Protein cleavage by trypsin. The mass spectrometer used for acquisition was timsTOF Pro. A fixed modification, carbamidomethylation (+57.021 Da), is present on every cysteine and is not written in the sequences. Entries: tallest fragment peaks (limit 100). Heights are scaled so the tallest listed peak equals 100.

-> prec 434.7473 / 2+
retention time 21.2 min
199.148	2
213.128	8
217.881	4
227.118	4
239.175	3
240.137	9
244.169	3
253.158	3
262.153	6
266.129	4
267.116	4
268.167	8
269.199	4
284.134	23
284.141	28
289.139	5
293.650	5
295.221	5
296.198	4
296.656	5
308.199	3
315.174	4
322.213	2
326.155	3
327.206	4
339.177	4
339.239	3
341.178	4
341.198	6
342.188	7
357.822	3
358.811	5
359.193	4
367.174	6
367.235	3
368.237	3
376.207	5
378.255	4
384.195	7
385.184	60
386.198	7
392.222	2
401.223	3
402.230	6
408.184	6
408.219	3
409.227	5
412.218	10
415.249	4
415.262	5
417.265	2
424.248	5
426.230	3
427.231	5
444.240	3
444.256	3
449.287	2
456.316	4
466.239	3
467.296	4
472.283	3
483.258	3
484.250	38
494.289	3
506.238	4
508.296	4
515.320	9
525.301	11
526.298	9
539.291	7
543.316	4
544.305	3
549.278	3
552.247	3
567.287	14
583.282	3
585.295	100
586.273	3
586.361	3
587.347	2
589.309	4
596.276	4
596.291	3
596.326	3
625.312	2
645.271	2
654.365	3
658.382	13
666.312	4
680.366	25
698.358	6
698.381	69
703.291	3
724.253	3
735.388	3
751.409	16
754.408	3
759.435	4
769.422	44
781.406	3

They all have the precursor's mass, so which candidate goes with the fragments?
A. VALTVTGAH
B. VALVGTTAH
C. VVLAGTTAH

A: VALTVTGAH.

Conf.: near certain, 99%
Peak identities:
227.118: y2
284.134: y3
385.184: y4
484.250: y5
585.295: y6
698.381: y7
769.422: y8
367.174: y4-H2O
466.239: y5-H2O
567.287: y6-H2O
680.366: y7-H2O
751.409: y8-H2O
376.207: y8-H2O++
367.235: b4-H2O
426.230: precursor-NH3++
359.193: internal TVTG